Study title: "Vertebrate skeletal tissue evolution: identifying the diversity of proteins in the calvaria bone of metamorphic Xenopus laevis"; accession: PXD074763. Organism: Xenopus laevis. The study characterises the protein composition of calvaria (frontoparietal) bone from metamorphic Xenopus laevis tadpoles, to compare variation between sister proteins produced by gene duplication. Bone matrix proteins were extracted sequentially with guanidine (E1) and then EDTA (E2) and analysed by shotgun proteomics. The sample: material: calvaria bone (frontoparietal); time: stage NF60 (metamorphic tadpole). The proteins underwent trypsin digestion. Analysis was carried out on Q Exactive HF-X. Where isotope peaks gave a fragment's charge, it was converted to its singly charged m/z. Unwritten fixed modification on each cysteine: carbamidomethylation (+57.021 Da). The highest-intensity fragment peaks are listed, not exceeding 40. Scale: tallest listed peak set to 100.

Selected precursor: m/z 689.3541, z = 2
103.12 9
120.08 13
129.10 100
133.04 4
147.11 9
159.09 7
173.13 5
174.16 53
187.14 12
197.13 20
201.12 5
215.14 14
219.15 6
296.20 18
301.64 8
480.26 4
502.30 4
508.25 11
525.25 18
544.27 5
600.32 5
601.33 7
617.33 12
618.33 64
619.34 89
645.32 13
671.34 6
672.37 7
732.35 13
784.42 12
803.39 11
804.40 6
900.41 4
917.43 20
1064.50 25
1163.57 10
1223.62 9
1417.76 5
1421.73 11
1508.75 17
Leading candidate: LTVFNAN(+0.98)DNQIK
Probability correct: 99%
PTMs: deamidation on N7 | Calculated monoisotopic mass: 1376.6936 Da | Precursor mass error: +0.0 ppm | Bonds covered: 8 of 11 | Source protein: Mimecan (ogn.S, Q66KZ5) | Protein positions: 182-193 | Organism: Xenopus laevis | Observed mass: 1376.694 Da | Order taken from the database: L1-T2, N9-I11
Marked peaks:
mz,ion
120.08,imm F
129.10,y1-H2O+
147.11,y1+
187.14,a2+
197.13,b2-H2O+
215.14,b2+
296.20,b3-H2O+
502.30,y4+
617.33,y5+
732.35,y6+
803.39,y7+
900.41,y8-NH3+
917.43,y8+
1064.50,y9+
1163.57,y10+